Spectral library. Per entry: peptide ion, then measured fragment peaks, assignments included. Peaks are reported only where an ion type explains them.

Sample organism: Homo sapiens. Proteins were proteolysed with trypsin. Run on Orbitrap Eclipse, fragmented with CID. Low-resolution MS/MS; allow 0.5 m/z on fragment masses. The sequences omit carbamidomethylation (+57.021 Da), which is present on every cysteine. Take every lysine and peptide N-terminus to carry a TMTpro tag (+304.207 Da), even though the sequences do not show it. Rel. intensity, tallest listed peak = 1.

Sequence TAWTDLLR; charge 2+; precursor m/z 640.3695
[271.19, 0.04] [y2-NH3] | [288.28, 0.43] [y2] | [401.31, 0.25] [y3] | [406.31, 0.06] [b1]
[477.30, 0.04] [b2] | [617.42, 0.03] [y5] | [631.42, 0.13] [precursor-H2O 2+] | [663.46, 0.03] [b3]
[764.43, 0.02] [b4] | [874.59, 0.11] [y7] | [879.51, 0.43] [b5] | [992.62, 1.00] [b6]
[993.56, 0.04] [b6 M+1] | [1105.68, 0.11] [b7]
How sure: very high

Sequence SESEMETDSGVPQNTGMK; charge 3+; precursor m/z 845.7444
[392.21, 0.04] [b1] | [451.21, 0.15] [y1] | [452.34, 0.04] [y1 M+1] | [540.53, 1.00] [y7 2+]
[607.49, 0.11] [b8 2+] | [639.49, 0.10] [y3] | [642.10, 0.09] [b9-H2O 2+] | [661.87, 0.07] [y10 2+]
[670.60, 0.56] [b10-H2O 2+] | [679.48, 0.12] [b10 2+] | [729.04, 0.38] [b11 2+] | [737.26, 0.08] [b4]
[854.48, 0.03] [y5] | [900.01, 0.03] [y14 2+] | [997.39, 0.08] [b6] | [1062.62, 0.08] [y7-NH3]
[1079.59, 0.85] [y7] | [1080.64, 0.70] [y7 M+1] | [1456.72, 0.31] [b11]
How sure: very high

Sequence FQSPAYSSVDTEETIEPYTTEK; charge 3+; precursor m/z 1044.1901
[451.38, 0.09] [y1] | [521.98, 0.12] [y6 2+] | [580.42, 0.10] [y2 or b2] | [586.48, 0.05] [y7 2+]
[667.33, 0.07] [b3] | [668.26, 0.03] [b3 M+1] | [681.48, 0.08] [y3] | [682.45, 0.03] [y3 M+1]
[744.58, 0.08] [b11 2+] | [782.42, 0.11] [y4] | [783.40, 0.05] [y4 M+1] | [800.31, 0.08] [b12-H2O 2+ or b12-NH3 2+]
[809.06, 0.07] [b12 2+] | [813.52, 0.04] [y11-H2O 2+] | [835.51, 0.06] [b5] | [836.47, 0.02] [b5 M+1]
[915.27, 0.29] [b14-H2O 2+] | [923.95, 0.05] [b14 2+] | [945.57, 0.02] [y5] | [971.83, 1.00] [b15-H2O 2+ or y14-NH3 2+]
[998.54, 0.15] [b6] | [999.52, 0.07] [b6 M+1] | [1024.63, 0.08] [y6-H2O] | [1085.68, 0.05] [b7]
[1086.75, 0.03] [b7 M+1] | [1153.62, 0.04] [y7-H2O] | [1171.68, 0.63] [y7] | [1271.76, 0.14] [b9]
[1272.75, 0.14] [b9 M+1] | [1284.85, 0.05] [y8] | [1285.84, 0.03] [y8 M+1] | [1385.70, 0.03] [y9]
[1386.68, 0.09] [b10] | [1387.84, 0.03] [b10 M+1] | [1487.81, 0.04] [b11] | [1488.79, 0.04] [b11 M+1]
[1616.95, 0.02] [b12] | [1617.79, 0.03] [b12 M+1] | [1745.89, 0.03] [b13] | [1746.90, 0.03] [b13 M+1]
[1959.96, 0.04] [b15] | [1960.99, 0.05] [b15 M+1]
How sure: very high

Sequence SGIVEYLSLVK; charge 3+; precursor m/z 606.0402
[451.33, 1.00] [y1] | [452.37, 0.15] [y1 M+1] | [477.41, 0.30] [b6 2+] | [533.92, 0.25] [b7 2+]
[550.43, 0.98] [y2] | [551.43, 0.10] [y2 M+1] | [562.35, 0.04] [b3] | [568.40, 0.39] [b8-H2O 2+]
[577.40, 0.16] [b8 2+] | [624.98, 0.80] [b9-H2O 2+] | [633.95, 0.15] [b9 2+] | [661.47, 0.06] [b4]
[683.54, 0.93] [b10 2+] | [732.46, 0.04] [y4-H2O] | [750.54, 0.08] [y4] | [790.46, 0.21] [b5]
[791.60, 0.05] [b5 M+1] | [953.62, 0.04] [b6] | [1135.61, 0.08] [b8-H2O] | [1136.61, 0.03] [b8-H2O M+1]
How sure: very high

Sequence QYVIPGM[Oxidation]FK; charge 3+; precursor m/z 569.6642
[404.65, 0.03] [b4 2+] | [450.31, 1.00] [y5 2+] | [451.30, 0.09] [y1] | [452.31, 0.02] [y1 M+1]
[506.96, 0.06] [y6 2+] | [598.37, 0.04] [y2] | [695.40, 0.05] [b3] | [808.52, 0.49] [b4]
[809.43, 0.06] [b4 M+1] | [899.49, 0.05] [y5]
How sure: very high

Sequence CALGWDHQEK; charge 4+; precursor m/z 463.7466
[325.16, 0.15] [b3 2+] | [402.04, 0.09] [y7 3+] | [439.74, 0.06] [y8 3+] | [446.79, 0.03] [b5 2+]
[451.50, 0.04] [y1] | [480.71, 0.08] [y5 2+] | [536.31, 0.33] [b2] | [537.32, 0.04] [b2 M+1]
[574.00, 0.13] [y6 2+] | [602.44, 1.00] [y7 2+] | [649.47, 0.05] [b3] | [650.55, 0.01] [b3 M+1]
[659.04, 0.06] [y8 2+] | [706.35, 0.02] [b4]
How sure: very high